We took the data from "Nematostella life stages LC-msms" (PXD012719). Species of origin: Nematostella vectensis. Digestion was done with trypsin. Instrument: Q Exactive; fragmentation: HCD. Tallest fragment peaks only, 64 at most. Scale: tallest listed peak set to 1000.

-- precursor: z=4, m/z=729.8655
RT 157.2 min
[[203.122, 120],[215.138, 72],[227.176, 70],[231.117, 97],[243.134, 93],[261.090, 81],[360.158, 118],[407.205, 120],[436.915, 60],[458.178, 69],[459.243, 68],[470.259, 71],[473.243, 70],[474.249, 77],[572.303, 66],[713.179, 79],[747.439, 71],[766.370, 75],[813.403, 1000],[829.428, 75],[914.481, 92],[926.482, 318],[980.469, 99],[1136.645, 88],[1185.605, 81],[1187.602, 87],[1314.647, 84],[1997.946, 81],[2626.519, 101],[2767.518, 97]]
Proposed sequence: VMEIVQELESMVTIEC[Carbamidomethyl]VIPQEFHR (fairly confident)
Theoretical neutral mass: 2915.4231 Da
Matched intensity: 69%
Backbone bonds with an ion: 10 of 23
Stretches of unproven order: V1-M2, Q6-E7, L8-I14, C16-V17, P19-E21, F22-R24
Ion assignments:
203.122  a2
215.138  TI internal
231.117  b2
243.134  EI internal
261.090  ME internal
360.158  b3
407.205  y6++
459.243  y3
470.259  EIVQ internal
473.243  b4
572.303  b5
813.403  y6
829.428  b7
926.482  y7
1185.605  y9
1314.647  y10